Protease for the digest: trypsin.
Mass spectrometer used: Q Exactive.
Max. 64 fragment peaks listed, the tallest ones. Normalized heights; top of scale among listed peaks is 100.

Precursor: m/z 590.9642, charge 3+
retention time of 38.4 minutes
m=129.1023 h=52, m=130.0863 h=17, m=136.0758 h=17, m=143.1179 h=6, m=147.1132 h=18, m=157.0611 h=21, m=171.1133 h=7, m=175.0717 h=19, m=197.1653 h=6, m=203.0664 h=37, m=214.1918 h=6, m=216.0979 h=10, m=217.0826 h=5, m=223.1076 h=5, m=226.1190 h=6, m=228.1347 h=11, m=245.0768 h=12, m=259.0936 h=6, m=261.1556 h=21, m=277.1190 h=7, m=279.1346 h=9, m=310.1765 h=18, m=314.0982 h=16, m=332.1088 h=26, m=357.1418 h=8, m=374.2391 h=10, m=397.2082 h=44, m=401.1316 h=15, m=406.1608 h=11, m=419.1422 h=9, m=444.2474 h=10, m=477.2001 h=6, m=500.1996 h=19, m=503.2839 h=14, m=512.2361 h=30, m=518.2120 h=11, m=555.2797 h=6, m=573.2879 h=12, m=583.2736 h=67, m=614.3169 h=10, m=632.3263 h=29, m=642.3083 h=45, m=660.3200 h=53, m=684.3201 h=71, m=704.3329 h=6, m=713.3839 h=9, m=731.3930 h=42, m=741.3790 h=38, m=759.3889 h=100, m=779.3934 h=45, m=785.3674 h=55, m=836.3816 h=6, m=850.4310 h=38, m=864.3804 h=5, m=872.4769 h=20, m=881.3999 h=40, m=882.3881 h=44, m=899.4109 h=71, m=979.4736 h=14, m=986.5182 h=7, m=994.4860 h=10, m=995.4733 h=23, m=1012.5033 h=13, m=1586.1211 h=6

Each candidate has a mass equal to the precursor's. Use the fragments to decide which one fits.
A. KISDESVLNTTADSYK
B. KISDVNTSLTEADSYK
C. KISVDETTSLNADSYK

KISDESVLNTTADSYK, choice A. Matched ions (b and y): 15 for A, 6 for B and 5 for C.

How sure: 99%
Matched peaks:
129.1023,y1-H2O
130.0863,y1-NH3
136.0758,Imm-Y
147.1132,y1
214.1918,a2
216.0979,int. NT
217.0826,int. ES
228.1347,int. LN
245.0768,int. DE
310.1765,y2
397.2082,y3
419.1422,int. SDES
444.2474,b4
512.2361,y4
555.2797,b5-H2O
573.2879,b5
583.2736,y5
642.3083,b6-H2O
660.3200,b6
684.3201,y6
731.3930,a7
741.3790,b7-H2O
759.3889,b7
785.3674,y7
872.4769,b8
881.3999,y8-H2O
882.3881,y8-NH3
899.4109,y8
986.5182,b9
994.4860,y9-H2O
995.4733,y9-NH3
1012.5033,y9
Apparently also in the isolation window: SDEAFEELNK [z=2] - b2 203.0664, y2 261.1556, b3 332.1088, y3 374.2391, y4 503.2839, y5 632.3263, y6 779.3934, y7 850.4310, y8 979.4736